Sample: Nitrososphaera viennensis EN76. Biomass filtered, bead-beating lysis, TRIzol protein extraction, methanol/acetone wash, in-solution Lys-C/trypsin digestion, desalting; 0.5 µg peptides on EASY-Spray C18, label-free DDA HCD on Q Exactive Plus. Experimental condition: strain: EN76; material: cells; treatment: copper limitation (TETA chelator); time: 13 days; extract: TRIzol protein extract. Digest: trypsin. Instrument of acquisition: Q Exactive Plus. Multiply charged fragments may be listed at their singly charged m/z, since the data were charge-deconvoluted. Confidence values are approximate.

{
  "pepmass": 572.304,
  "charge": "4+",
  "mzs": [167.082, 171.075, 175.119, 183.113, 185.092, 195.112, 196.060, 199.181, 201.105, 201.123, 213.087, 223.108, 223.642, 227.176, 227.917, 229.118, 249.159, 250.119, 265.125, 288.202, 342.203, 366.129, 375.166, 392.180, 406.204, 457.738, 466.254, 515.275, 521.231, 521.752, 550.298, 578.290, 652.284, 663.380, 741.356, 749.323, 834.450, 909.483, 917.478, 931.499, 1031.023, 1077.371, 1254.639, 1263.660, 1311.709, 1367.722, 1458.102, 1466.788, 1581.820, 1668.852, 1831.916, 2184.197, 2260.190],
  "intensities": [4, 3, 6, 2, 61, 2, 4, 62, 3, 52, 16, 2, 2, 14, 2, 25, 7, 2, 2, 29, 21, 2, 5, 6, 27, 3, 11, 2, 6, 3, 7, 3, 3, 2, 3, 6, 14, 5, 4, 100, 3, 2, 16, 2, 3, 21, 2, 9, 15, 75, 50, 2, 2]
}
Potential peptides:
  IIDLYSDVIVLRHPMDGSSR (confidence 0.99)
PTMs: none
Molecular formula: C100H164N28O31S
Theoretical neutral mass: 2285.1838 Da
Share of listed intensity explained: 58%
Bond coverage: 14 of 19
Source protein: Aspartate carbamoyltransferase (pyrB, A0A060HIK2)
Residues: 97-116
Species: Nitrososphaera viennensis
Measured neutral mass: 2285.187 Da
What each peak is:
  175.119 y1+
  406.204 y4+
  521.231 y5+
  749.323 y7+
  375.166 y7++
  521.752 y9++
  578.290 y10++
  1254.639 y11+
  1367.722 y12+
  1466.788 y13+
  1581.820 y14+
  1668.852 y15+
  1831.916 y16+
  227.176 b2+
  342.203 b3+
  199.181 a2+
  201.123 int. ID-CO
  229.118 int. ID
  366.129 int. YSD
  392.180 int. DLY